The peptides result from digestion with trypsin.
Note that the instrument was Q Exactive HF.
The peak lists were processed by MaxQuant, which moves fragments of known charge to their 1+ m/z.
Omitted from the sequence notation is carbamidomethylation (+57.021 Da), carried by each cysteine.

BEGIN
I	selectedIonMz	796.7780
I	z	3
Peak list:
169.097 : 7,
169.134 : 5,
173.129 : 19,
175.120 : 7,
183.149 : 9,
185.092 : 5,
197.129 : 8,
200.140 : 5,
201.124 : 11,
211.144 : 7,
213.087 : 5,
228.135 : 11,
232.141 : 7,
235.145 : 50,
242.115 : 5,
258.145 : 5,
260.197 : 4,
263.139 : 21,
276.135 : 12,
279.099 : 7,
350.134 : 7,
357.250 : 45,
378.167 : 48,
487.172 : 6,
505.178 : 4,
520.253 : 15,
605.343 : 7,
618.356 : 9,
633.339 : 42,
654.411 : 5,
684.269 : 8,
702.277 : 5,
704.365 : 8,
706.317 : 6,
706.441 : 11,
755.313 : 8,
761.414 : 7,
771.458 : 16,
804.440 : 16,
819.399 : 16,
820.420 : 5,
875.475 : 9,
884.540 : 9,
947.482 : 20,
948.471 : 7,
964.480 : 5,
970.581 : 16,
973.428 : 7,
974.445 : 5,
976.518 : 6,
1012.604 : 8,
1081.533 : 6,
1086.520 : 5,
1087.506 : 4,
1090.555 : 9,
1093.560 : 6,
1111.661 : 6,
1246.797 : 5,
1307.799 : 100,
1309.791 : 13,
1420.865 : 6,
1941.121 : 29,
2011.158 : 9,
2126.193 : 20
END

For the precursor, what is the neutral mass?
Result 2387.312 Da; calc: (m/z − 1.00728) × 3.

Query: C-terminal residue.
K, lysine.

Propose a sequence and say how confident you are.
VYDAPGVEHIPVVQIDLSVPLK
Estimated probability: 99%

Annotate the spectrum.
169.10 → internal AP
169.13 → internal PV-CO
173.13 → internal LS-CO
183.15 → internal IP-CO
197.13 → internal PV
200.14 → internal VQ-CO
201.12 → internal LS
211.14 → internal IP
228.14 → internal VQ
235.15 → a2
260.20 → y2
263.14 → b2
279.10 → internal YD
350.13 → internal YDA
357.25 → y3
378.17 → b3
520.25 → internal PGVEH
633.34 → internal PGVEHI
654.41 → y12++
771.46 → y7
884.54 → y8
970.58 → y18++
1012.60 → y9
1081.53 → b10
1111.66 → y10
1307.80 → y12
1420.87 → y13
2011.16 → y19
2126.19 → y20

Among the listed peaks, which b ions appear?
b2, b3 and b10.